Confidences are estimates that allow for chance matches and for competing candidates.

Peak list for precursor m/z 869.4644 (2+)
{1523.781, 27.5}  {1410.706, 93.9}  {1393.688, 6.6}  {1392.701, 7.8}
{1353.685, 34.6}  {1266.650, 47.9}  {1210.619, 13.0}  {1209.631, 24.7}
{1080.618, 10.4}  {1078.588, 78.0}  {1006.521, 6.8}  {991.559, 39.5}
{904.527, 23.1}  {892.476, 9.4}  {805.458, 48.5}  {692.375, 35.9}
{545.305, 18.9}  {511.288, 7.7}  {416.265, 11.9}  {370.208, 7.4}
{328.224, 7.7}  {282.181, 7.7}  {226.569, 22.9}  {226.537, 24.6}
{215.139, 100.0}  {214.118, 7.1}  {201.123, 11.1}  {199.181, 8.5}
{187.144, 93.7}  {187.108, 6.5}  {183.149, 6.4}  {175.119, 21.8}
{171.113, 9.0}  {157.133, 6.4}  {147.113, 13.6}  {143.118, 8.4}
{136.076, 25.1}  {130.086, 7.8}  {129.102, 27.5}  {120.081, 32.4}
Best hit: TLLGSGMSSVLFEQIR (near certain)
Elemental formula: C76H128N20O24S
Mass error: +0.7 ppm
Intensity explained: 78%
Bond coverage: 13 of 15
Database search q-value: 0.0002
Ion assignments:
mz,ion
120.081,imm(F)
143.118,int LG-CO
171.113,int LG
175.119,y1
187.108,int SV
187.144,a2
215.139,b2
328.224,b3
416.265,y3
511.288,b6-H2O
545.305,y4
692.375,y5
805.458,y6
904.527,y7
991.559,y8
1078.588,y9
1209.631,y10
1266.650,y11
1353.685,y12
1392.701,y13-H2O
1393.688,y13-NH3
1410.706,y13
1523.781,y14

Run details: The sample derives from Fervidobacterium pennivorans DSM 9078. Recorded for this sample: strain: DSM 9078; genome: CP003260. The peptides come from proteins digested with trypsin. Mass spectrometer used: Orbitrap Exploris 480.